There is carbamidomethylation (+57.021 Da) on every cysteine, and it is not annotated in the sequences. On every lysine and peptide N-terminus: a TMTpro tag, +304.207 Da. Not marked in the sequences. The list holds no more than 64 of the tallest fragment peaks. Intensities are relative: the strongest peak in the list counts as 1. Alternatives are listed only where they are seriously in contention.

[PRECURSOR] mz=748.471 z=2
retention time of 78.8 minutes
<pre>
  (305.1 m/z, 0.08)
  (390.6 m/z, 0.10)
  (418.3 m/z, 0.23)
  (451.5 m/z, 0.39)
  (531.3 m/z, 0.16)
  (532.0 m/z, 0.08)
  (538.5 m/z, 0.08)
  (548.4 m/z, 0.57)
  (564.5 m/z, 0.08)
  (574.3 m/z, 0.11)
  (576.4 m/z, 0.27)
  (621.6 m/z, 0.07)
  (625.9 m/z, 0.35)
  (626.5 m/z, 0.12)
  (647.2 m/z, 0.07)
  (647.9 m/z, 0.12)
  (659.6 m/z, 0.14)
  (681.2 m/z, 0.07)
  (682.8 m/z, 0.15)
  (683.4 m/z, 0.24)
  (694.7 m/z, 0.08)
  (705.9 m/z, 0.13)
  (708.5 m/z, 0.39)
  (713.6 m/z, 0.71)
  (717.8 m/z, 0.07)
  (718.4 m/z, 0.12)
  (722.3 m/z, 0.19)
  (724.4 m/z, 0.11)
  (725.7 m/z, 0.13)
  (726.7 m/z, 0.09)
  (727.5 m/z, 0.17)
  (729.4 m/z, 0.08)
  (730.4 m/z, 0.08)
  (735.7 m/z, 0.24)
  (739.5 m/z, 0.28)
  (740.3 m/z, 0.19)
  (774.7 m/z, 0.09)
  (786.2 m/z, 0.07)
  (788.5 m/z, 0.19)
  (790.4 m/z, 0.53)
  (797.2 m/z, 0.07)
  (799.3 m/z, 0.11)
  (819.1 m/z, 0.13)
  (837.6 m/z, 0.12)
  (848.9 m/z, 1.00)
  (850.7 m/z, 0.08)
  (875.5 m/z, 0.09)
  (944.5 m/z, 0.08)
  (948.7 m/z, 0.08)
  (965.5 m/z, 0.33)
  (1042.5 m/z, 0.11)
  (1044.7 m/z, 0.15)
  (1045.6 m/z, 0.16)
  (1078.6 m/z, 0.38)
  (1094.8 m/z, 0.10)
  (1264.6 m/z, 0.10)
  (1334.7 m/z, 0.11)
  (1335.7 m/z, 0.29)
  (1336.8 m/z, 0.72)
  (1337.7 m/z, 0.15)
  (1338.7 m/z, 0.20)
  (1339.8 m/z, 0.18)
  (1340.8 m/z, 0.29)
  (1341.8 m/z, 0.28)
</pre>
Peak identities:
ion	m/z
y1	451.5
y4	708.5
y7	1078.6
y6	965.5
precursor-H2O 2+	739.5
b1	418.3
b4	788.5
b2	531.3
b7	1045.6
b3	659.6
y5	837.6
b5	875.5
y2	564.5
y3	621.6
Likeliest peptide: ILQESGLK
How sure: 50%
Other contenders: LIQESGLK - 50%

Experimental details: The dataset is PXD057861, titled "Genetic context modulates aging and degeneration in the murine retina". Material from Mus musculus was analysed. Recorded for this sample: material: retina; mixed conditions: nine mouse strains at 4, 12 and 18 months, both sexes, plus pooled carrier channel. The proteins underwent trypsin digestion. Recorded with CID fragmentation (instrument: Orbitrap Eclipse). Fragment tolerance: 0.5 m/z.